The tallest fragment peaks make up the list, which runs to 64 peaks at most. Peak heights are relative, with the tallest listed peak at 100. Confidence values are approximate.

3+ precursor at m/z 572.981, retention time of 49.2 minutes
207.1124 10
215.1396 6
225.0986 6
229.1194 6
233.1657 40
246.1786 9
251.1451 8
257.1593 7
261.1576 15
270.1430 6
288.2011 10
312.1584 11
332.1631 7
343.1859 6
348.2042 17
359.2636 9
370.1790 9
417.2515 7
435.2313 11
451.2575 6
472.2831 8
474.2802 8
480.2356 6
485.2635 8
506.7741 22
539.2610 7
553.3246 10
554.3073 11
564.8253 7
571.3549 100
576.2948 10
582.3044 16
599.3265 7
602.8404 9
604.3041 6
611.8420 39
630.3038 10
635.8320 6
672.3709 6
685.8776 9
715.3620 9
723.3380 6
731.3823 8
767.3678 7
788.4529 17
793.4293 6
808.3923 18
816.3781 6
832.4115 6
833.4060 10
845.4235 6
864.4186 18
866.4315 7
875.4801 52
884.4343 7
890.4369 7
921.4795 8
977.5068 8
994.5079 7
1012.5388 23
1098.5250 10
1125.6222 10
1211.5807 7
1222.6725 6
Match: LFSFPLHSSQVDIVK (confidence 99%)
Explained intensity: 38%; Measured neutral mass: 1715.921 Da
Ions assigned:
a2: 233.1657
y2: 246.1786
b2: 261.1576
internal-PLH: 348.2042
y3: 359.2636
internal-PLHS: 435.2313
y9++: 506.7741
y10-H2O++: 554.3073
y11-H2O++: 602.8404
y11++: 611.8420
y7: 788.4529
y14-H2O++: 793.4293
y8: 875.4801
y9: 1012.5388
y10: 1125.6222
y11: 1222.6725

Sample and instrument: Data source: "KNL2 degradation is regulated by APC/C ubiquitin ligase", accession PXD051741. The sample derives from Arabidopsis thaliana. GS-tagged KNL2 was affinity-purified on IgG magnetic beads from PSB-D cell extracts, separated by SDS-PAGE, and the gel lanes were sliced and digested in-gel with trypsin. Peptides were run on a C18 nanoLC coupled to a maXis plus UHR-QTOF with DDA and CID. Sample details: extract: IgG bead affinity purification, in-gel tryptic digest. Protein digestion was performed with trypsin. The peptides were measured on maXis.